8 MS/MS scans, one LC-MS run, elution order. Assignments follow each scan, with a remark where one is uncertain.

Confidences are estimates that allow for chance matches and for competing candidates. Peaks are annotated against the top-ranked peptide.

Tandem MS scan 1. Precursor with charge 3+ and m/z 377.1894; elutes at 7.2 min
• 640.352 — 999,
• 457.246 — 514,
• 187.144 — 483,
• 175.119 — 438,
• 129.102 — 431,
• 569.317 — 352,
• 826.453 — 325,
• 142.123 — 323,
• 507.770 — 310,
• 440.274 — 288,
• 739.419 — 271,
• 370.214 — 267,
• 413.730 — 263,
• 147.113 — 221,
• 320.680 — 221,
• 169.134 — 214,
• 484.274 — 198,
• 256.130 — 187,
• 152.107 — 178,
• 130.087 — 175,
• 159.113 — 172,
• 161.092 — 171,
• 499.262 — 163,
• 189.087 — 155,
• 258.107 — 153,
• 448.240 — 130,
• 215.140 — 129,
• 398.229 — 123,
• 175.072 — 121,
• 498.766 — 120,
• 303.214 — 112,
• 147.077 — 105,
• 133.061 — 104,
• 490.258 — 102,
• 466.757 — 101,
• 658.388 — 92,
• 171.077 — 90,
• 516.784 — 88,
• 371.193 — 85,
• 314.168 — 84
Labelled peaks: no assignments
Proposed sequence: unidentified
A peptide near this m/z would explain some peaks: LTSSVAEHKR, 3+, precursor 376.54. Ions: y1 175.119; b2 215.140; y2 303.214; y3 440.274; y4 569.317; y5 640.352; y6 739.419; y7 826.453

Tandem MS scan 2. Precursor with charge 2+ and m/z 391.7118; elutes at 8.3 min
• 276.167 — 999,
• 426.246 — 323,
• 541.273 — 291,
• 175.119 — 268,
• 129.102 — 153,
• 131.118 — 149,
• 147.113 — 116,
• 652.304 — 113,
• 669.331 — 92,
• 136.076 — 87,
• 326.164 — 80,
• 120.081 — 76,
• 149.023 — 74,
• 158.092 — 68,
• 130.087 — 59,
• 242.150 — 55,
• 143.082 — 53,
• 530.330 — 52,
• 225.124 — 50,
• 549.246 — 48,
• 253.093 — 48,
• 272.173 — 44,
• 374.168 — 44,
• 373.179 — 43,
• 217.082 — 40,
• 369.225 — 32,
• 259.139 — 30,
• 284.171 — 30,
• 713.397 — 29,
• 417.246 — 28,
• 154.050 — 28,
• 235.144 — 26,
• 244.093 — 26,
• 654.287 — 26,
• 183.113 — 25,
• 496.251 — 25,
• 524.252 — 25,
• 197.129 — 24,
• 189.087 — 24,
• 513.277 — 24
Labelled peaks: y1-NH3 158.092; y1 175.119; b2-NH3 225.124; b2 242.150; y2 272.173; y6-H2O^2 326.164; y3 369.225; y4 426.246; y5-NH3 524.252; y5 541.273; y6-NH3 652.304; y6 669.331
Proposed sequence: LQDGPPR [0.95]

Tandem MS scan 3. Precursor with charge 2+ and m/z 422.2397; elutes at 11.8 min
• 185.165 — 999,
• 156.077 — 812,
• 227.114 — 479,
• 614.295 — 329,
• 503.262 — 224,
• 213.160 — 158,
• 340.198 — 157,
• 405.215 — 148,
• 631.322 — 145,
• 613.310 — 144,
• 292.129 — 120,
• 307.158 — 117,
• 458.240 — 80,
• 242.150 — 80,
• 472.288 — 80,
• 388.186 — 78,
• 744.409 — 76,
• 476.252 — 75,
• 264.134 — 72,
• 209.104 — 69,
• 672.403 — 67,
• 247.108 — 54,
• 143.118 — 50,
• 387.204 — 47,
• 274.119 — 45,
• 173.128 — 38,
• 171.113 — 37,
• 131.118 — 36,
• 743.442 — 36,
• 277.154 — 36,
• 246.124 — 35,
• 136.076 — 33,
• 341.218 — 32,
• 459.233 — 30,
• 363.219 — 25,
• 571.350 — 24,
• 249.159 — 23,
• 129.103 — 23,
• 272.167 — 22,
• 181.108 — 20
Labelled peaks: a2 185.165; b2 213.160; y2 272.167; y5-H2O^2 307.158; y3 387.204; y5-H2O 613.310; y5-NH3 614.295; y5 631.322; y6 744.409
Proposed sequence: VLPFDPR [0.40]

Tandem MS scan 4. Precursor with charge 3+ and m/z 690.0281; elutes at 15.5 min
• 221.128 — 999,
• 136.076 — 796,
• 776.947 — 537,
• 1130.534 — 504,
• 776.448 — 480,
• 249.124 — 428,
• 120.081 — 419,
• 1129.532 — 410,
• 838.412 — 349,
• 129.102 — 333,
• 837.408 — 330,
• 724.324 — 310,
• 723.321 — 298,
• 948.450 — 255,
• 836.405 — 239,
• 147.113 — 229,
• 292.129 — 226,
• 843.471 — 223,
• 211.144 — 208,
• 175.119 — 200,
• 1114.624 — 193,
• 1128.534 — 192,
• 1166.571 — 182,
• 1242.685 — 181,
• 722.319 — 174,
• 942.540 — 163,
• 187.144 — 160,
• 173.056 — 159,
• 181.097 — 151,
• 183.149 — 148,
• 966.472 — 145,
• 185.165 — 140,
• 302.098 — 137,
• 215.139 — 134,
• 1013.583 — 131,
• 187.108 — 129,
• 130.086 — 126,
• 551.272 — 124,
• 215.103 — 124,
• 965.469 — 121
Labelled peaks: no assignments
Proposed sequence: unassigned

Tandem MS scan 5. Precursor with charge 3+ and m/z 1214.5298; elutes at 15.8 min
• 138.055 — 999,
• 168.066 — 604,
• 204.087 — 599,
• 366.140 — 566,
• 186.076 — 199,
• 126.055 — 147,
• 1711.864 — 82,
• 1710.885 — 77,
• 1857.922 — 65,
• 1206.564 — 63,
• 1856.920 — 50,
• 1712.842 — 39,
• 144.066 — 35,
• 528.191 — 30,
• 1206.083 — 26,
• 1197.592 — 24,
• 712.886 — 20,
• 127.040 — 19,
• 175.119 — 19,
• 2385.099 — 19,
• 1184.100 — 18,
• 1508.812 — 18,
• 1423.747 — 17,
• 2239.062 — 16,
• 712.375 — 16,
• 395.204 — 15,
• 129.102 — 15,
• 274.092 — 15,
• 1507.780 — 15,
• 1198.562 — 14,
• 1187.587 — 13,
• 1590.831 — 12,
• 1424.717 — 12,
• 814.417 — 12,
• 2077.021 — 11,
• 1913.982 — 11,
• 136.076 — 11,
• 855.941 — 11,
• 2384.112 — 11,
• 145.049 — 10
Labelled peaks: no assignments
Proposed sequence: unknown

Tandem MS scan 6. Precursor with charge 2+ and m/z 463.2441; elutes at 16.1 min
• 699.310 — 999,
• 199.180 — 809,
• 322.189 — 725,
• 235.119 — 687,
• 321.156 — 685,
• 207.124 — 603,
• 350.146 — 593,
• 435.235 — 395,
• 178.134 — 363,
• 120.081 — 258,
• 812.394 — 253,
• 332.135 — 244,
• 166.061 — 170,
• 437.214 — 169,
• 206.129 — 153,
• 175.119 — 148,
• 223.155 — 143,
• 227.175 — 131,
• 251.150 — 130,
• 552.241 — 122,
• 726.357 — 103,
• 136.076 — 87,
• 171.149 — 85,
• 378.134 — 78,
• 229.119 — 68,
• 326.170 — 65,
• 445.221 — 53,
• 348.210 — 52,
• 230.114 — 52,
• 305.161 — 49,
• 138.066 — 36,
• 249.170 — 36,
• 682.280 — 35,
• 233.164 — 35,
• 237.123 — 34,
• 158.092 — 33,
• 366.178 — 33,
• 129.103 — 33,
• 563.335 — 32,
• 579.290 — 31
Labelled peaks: no assignments
Proposed sequence: unknown

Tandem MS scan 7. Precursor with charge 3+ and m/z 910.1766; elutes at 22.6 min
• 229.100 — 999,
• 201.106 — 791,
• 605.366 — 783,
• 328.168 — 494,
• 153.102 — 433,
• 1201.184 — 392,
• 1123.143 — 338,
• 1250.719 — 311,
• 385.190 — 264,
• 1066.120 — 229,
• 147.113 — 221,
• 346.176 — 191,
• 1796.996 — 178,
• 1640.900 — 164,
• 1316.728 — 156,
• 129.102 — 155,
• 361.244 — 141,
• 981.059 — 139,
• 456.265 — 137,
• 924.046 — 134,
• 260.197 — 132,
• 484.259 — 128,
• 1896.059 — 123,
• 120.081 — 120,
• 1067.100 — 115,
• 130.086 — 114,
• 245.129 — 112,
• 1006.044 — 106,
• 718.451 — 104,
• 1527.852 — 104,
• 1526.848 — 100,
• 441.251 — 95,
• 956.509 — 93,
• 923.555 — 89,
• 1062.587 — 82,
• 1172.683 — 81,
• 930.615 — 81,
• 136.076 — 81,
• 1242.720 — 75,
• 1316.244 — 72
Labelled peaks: no assignments
Proposed sequence: not identified

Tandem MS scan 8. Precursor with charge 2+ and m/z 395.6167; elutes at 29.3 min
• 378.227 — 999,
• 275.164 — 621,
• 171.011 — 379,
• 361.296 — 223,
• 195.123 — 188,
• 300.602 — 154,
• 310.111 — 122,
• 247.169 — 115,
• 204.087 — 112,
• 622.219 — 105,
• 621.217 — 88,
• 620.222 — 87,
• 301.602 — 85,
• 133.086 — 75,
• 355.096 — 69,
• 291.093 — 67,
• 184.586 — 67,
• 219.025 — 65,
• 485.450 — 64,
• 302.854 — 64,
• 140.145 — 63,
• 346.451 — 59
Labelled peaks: no assignments
Proposed sequence: unassigned

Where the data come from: The sample: strain: H9c2. Proteins were cut into peptides with trypsin. Fragmentation was done with HCD.